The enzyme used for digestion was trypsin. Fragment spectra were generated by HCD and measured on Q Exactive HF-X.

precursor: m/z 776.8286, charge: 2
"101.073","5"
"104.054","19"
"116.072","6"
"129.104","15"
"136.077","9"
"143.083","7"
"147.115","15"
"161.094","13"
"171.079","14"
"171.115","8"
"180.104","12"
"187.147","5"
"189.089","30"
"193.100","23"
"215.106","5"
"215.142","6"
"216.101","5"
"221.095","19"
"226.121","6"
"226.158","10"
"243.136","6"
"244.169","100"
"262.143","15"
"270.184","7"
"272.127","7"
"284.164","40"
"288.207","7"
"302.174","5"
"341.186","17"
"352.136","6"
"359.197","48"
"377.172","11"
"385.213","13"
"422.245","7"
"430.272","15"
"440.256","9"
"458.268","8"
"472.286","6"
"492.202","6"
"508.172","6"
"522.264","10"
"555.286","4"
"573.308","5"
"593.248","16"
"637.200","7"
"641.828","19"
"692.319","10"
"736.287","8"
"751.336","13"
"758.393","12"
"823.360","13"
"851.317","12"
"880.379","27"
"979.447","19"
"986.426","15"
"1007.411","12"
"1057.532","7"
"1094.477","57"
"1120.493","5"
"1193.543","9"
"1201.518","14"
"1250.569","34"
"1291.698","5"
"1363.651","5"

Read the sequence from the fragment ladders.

The 2+ precursor ion, m/z 776.8286, has neutral mass 1551.643 Da.

From a start of water plus a proton (19.018), the y ions read from the C-terminal end:
y1 147.115: +128.097 = K
y2 262.143: +115.028 = D
y3 377.172: +115.029 = perhaps D
y4 492.202: +115.030 = D
y5 593.248: +101.046 = T
y6 692.319: +99.071 = V
y7 823.360: +131.041 = M
y8 986.426: +163.066 = Y
y10 1201.518: +215.092 = a gap consistent with N + T, or Q + S
Last y ion to whole peptide (MH+): 351.13 = a stretch that the mass alone does not identify

b ladder, read from the N-terminal end, beginning with a proton (1.007):
b2 221.095: +220.088 = a gap consistent with G + Y
b3 352.136: +131.041 = M

That gives {220.088}M{215.092}YMVTD{115.029}DK; these steps do not settle the rest.

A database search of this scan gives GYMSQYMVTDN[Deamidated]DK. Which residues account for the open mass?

- GY: calculated 220.085, observed 220.088
- SQ: calculated 215.091, observed 215.092
- N[Deamidated]: calculated 115.027, observed 115.029
Peptide mass: 1551.622 Da (calculated).

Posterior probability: 99%
Peak identities: 101.073 is imm. Q | 104.054 is imm. M | 129.104 is y1-H2O | 136.077 is imm. Y | 147.115 is y1 | 193.100 is a2 | 221.095 is b2 | 262.143 is y2 | 352.136 is b3 | 377.172 is y3 | 492.202 is y4 | 593.248 is y5 | 692.319 is y6 | 823.360 is y7 | 986.426 is y8 | 1201.518 is y10